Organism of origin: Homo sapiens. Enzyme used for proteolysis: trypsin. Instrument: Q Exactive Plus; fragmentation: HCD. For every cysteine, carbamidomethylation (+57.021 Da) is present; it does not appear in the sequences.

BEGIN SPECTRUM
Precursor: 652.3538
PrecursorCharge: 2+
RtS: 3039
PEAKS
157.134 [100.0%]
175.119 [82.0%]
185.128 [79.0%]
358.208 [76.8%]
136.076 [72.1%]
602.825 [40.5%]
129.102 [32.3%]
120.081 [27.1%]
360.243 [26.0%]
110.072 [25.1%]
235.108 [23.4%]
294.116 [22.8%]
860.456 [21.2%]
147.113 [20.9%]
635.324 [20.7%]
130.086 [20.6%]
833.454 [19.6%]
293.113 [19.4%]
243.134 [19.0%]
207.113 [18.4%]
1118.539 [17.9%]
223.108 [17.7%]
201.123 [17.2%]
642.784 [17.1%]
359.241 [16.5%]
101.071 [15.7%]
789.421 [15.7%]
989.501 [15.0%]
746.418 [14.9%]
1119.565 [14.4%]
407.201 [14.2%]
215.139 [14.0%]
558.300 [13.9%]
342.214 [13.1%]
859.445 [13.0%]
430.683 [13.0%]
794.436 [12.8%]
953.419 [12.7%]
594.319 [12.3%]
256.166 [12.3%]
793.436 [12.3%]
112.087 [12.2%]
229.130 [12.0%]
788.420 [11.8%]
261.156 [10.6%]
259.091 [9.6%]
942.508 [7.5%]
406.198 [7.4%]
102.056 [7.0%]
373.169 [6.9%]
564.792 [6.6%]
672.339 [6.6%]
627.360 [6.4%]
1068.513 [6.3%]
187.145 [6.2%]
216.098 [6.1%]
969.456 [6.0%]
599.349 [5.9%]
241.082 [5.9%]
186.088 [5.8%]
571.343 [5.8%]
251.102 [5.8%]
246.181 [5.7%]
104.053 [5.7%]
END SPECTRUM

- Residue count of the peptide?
  Residue count: 13.

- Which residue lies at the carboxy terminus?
  K, lysine.

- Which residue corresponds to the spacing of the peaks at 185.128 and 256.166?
  A gap of 71.038 fits alanine (A), residue mass 71.037.

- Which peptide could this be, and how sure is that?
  {"IAASQSFLQPGGK": "99%"}

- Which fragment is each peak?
  * 101.071 = immonium Q
* 120.081 = immonium F
* 129.102 = y1-18
* 130.086 = y1-17
* 147.113 = y1
* 157.134 = a2
* 185.128 = b2
* 256.166 = b3
* 261.156 = y3
* 358.208 = y4
* 599.349 = y6
* 746.418 = y7
* 833.454 = y8

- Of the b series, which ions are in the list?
  b2 and b3.